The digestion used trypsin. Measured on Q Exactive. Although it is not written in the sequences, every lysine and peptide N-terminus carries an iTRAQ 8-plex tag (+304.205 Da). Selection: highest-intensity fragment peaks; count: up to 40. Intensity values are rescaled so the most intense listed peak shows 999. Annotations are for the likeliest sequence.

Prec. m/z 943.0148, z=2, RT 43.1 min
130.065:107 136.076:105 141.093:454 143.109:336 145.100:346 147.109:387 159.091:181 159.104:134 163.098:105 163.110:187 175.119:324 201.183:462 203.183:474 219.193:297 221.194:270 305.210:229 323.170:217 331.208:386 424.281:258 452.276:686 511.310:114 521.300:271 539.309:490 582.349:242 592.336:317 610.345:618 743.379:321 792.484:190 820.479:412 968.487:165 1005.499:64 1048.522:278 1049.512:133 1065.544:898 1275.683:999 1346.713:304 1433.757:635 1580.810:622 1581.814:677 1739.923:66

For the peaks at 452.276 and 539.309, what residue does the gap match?
The interval measures 87.033 and matches serine (S), residue mass 87.032.

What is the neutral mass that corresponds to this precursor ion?
M = (m/z − 1.00728) × 2 = 1884.015 Da.

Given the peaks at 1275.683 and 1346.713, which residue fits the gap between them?
That is a gap of 71.030, so it matches alanine (A) (residue mass 71.037).

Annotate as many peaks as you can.
m/z 175.119: y1
m/z 331.208: y3
m/z 743.379: y6
m/z 968.487: y8
m/z 1065.544: y9
m/z 1275.683: y11
m/z 1346.713: y12
m/z 1433.757: y13
m/z 452.276: b1
m/z 539.309: b2
m/z 610.345: b3
m/z 820.479: b5
m/z 1048.522: y9-NH3
m/z 521.300: b2-H2O
m/z 592.336: b3-H2O
m/z 424.281: a1
m/z 511.310: a2
m/z 582.349: a3
m/z 792.484: a5
m/z 323.170: int. PPQ
m/z 159.091: W immonium
m/z 305.210: cleaved tag

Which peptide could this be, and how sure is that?
FSAPLPPQPWEGVR 99%

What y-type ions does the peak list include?
y1, y3, y6, y8, y9, y11, y12 and y13.

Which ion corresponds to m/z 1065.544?
The peak at m/z 1065.544 is assigned to y9, which represents the last 9 residues (PPQPWEGVR), charge 1+.